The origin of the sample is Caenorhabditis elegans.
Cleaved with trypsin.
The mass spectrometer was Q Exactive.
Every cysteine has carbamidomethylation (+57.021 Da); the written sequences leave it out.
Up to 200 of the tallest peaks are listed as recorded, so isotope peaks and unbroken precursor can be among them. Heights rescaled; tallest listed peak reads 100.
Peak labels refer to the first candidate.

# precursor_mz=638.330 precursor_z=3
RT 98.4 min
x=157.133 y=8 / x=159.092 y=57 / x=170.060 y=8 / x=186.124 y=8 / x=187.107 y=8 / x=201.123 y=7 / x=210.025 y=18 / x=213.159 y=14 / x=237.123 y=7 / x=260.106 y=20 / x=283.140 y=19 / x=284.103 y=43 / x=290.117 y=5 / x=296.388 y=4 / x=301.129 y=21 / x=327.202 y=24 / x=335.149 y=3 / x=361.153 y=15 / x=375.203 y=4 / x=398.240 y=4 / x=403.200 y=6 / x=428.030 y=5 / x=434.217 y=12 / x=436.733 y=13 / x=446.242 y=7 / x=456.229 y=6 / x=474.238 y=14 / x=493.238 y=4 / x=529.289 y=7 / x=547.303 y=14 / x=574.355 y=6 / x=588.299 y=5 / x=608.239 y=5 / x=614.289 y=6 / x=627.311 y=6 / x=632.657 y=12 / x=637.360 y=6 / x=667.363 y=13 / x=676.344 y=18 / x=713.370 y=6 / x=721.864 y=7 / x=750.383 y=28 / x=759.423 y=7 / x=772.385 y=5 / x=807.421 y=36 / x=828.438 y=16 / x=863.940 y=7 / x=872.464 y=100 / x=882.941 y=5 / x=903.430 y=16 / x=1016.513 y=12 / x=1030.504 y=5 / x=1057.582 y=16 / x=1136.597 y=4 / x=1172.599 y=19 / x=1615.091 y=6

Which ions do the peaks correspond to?
335.149 y2 +CR, 434.217 y3 +V, 547.303 y4 +L, 676.344 y5 +E, 872.464 y7 +PV, 436.733 y7(2+), 1057.582 y9 +GK, 529.289 y9(2+), 1172.599 y10 +D, 721.864 y13(2+) +NGV, 750.383 y14(2+) +G, 863.940 y16(2+) +NL, 301.129 b2 +WN, 713.370 y13-NH3(2+), 284.103 b2-NH3, 632.657 prec-NH3(3+), 186.124 int. GK, 213.159 int. LV, 260.106 int. VC, 159.092 imm(W)

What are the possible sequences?
  WNLGNGVDGKPVELVCR | 0.99

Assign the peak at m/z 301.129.
m/z: 301.129 | Ion: b2 | Description: the first 2 residues (WN), charge 1+

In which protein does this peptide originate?
Eukaryotic translation initiation factor 3 subunit D (eif-3.D, P30642), residues 385 to 401.

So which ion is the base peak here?
The signal at m/z 872.464 corresponds to y7, namely the last 7 residues (PVELVCR), charge 1+.

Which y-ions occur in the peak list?
y2, y3, y4, y5, y7, y9, y10, y13, y14 and y16.